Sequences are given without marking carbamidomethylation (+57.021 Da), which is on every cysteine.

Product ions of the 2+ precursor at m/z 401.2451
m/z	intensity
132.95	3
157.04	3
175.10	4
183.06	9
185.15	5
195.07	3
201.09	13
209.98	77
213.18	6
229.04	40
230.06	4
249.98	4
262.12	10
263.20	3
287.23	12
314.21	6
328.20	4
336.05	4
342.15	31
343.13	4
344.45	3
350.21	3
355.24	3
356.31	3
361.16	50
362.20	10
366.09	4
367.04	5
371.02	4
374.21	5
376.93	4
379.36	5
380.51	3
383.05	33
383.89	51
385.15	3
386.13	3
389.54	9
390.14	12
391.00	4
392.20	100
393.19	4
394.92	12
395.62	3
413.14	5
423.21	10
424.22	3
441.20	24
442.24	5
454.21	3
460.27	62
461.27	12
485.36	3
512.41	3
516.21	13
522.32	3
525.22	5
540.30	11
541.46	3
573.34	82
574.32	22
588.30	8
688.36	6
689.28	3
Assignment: LDIVVSR
Chance of being right: 0.99
PTMs: none
Monoisotopic mass: 800.4756 Da
Mass error: +0.1 ppm
Backbone bonds with an ion: 6 of 6
Precursor neutral mass: 800.476 Da
Order not shown by the fragments: none
Fragment ions: 157.04 is y1-18, 175.10 is y1, 201.09 is a2, 229.04 is b2, 262.12 is y2, 287.23 is y5^2, 314.21 is a3, 342.15 is b3, 361.16 is y3, 362.20 is y3 13C, 392.20 is precursor-18^2, 423.21 is b4-18, 424.22 is b4-18 13C, 441.20 is b4, 460.27 is y4, 461.27 is y4 13C, 522.32 is b5-18, 540.30 is b5, 541.46 is b5 13C, 573.34 is y5, 574.32 is y5 13C, 688.36 is y6, 689.28 is y6 13C

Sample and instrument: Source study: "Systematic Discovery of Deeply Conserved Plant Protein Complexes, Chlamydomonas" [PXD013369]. The sample derives from Chlamydomonas reinhardtii. Conditions of this sample: run type: fraction series; strain: UTEX 2337 (cell wall-less); material: whole cells; extract: nuclear extract (CelLytic PN kit); method: size exclusion fractionation (BioSep-SEC-s4000), Orbitrap Fusion; fraction: 14. For digestion, trypsin was used. Fragment masses are of low resolution, good to about 0.5 m/z.